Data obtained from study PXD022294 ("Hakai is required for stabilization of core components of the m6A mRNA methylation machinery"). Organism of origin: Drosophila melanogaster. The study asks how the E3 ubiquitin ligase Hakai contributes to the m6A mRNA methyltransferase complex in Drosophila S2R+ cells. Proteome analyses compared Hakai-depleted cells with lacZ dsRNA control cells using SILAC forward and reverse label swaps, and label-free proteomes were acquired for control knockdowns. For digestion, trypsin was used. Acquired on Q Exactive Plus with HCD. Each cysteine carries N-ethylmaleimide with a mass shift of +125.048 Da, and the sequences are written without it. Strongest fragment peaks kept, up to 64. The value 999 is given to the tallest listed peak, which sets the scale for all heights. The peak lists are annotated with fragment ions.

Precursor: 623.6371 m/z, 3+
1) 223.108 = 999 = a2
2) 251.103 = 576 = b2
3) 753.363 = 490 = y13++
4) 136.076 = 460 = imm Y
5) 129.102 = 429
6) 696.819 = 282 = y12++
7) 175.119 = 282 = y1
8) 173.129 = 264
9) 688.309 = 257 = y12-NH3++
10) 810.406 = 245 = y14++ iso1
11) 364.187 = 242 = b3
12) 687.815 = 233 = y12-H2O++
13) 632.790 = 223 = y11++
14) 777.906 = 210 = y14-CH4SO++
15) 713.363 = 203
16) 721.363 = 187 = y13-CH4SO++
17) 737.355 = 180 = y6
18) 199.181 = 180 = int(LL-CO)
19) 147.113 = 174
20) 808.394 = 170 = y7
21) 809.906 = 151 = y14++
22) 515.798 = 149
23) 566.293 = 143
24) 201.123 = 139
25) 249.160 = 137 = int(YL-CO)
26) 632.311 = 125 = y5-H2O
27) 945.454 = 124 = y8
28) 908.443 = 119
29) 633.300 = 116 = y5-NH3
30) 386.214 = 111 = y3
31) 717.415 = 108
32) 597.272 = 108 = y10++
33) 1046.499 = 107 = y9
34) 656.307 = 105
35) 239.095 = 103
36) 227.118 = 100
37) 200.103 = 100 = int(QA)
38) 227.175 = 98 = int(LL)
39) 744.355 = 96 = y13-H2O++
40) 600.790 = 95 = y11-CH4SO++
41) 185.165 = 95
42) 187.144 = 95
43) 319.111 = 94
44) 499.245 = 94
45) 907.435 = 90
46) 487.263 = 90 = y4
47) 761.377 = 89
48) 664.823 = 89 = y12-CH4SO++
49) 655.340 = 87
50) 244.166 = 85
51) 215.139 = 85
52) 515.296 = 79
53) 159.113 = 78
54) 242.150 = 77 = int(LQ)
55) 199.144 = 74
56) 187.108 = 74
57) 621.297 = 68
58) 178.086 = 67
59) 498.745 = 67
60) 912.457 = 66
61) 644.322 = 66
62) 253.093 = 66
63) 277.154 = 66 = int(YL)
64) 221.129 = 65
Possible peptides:
#1 SYLLQAM(ox)THASYTPNR | 0.99
Modifications: oxidation on M7
Formula: C81H125N23O26S
Calculated monoisotopic mass: 1867.8887 Da
Mass error: +0.4 ppm
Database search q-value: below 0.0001
Protein: Endoribonuclease Dcr-1 (Dcr-1, Q9VCU9)
Protein's organism: Drosophila melanogaster
Residues the ladder does not order: S1-Y2, S11-Y12, P14-N15